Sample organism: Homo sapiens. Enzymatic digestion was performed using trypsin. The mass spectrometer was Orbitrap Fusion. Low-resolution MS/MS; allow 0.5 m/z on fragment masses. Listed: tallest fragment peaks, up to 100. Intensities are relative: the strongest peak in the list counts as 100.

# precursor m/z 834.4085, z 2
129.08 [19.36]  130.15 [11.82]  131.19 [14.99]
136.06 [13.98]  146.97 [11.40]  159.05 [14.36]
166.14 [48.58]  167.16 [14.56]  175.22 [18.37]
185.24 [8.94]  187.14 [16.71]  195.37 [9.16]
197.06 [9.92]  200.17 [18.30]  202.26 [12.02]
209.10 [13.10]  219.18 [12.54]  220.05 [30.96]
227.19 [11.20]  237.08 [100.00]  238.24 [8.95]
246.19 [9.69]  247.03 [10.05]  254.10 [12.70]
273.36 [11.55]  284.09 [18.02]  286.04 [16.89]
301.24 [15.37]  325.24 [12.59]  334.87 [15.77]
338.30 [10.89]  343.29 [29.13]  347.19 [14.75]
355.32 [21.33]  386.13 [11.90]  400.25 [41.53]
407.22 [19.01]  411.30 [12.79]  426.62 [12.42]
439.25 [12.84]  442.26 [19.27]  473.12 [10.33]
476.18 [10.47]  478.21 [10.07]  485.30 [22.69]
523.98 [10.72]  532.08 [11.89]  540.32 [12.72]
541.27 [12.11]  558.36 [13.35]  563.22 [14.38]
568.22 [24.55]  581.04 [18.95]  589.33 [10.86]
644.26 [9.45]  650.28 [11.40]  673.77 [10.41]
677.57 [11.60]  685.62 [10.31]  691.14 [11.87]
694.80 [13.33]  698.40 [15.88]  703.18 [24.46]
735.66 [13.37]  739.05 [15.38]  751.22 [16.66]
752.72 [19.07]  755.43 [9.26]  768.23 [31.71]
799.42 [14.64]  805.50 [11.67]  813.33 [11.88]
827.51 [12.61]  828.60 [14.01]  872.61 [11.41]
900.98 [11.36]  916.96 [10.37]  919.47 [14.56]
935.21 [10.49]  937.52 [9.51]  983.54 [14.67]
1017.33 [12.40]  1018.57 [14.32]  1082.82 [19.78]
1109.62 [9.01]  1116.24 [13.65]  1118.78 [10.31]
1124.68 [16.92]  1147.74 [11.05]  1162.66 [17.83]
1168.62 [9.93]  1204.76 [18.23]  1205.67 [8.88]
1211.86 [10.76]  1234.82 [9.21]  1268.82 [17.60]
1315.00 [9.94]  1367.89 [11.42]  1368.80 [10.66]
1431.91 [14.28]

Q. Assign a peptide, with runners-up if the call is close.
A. VHYGEVTNDFVM[+15.9949]LK
Probability correct: 0.99

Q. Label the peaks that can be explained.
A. 146.97 [y1], 407.22 [y3], 768.23 [y6], 983.54 [y8], 1268.82 [y11], 1431.91 [y12], 237.08 [b2], 400.25 [b3], 1162.66 [b10], 129.08 [y1-H2O], 219.18 [b2-H2O], 439.25 [b4-H2O], 568.22 [b5-H2O], 209.10 [a2], 558.36 [a5], 136.06 [imm(Y)]

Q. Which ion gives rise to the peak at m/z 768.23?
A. The m/z 768.23 peak is y6, meaning the last 6 residues (DFVMLK), charge 1+.